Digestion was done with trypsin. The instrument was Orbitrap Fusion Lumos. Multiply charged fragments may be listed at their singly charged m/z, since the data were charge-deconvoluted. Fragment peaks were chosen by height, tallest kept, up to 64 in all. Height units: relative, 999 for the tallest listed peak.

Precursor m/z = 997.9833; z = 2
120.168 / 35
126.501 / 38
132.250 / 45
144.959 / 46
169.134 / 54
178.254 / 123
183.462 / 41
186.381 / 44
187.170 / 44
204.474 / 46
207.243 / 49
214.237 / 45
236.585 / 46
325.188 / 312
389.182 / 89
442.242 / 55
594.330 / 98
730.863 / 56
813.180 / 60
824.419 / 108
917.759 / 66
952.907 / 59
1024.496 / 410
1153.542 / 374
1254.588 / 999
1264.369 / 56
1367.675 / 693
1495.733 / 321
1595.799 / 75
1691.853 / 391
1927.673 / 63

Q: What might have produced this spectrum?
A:
1. SSEPVQLTEAETEYFVR(+10.01) - almost certain

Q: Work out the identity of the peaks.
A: y10+ at 1254.588, y11+ at 1367.675, y8+ at 1024.496, y14+ at 1691.853, y9+ at 1153.542, y12+ at 1495.733, internal PVQ at 325.188, y6+ at 824.419, y4+ at 594.330

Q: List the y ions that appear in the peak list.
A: y4, y6, y8, y9, y10, y11, y12 and y14.

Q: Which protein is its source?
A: Coatomer subunit gamma-2 (COPG2, Q9UBF2), residues 630 to 646.

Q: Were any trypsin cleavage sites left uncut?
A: None present.